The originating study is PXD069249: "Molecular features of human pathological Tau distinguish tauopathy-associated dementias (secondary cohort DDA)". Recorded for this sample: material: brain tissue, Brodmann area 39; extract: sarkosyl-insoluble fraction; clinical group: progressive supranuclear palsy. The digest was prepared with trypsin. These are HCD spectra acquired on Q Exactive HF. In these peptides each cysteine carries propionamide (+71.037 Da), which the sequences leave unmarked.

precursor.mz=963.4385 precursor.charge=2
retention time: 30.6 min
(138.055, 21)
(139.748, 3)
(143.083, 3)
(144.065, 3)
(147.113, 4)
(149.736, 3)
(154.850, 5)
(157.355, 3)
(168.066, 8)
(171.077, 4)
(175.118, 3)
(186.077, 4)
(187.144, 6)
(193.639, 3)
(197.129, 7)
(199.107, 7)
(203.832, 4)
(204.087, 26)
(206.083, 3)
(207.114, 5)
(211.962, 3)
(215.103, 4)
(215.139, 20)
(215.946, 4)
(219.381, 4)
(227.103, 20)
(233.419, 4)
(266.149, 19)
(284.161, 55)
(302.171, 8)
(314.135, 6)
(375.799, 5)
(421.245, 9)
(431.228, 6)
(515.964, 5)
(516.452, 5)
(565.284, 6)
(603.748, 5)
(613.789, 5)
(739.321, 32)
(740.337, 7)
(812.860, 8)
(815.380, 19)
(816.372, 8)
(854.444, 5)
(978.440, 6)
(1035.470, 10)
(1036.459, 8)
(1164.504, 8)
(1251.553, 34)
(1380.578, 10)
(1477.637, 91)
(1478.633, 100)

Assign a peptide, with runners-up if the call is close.
ITSFPESEGYSYETSTK
Confidence: high

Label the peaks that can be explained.
147.113 y1 +K; 565.284 y5; 815.380 y7 +SY; 978.440 y8 +Y; 1035.470 y9 +G; 1164.504 y10 +E; 1380.578 y12 +ES; 1477.637 y13 +P; 739.321 y13(2+); 812.860 y14(2+) +F; 215.139 b2 +IT; 302.171 b3 +S; 197.129 b2-18; 284.161 b3-18; 431.228 b4-18; 187.144 a2; 199.107 int(PE-28); 227.103 int(PE); 314.135 int(PES); 1478.633 y13 iso1

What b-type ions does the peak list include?
b2 and b3.

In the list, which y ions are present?
y1, y5, y7, y8, y9, y10, y12, y13 and y14.

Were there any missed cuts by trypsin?
Zero missed sites.

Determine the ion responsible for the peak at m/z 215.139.
m/z 215.139 = b2; the first 2 residues (IT), charge 1+.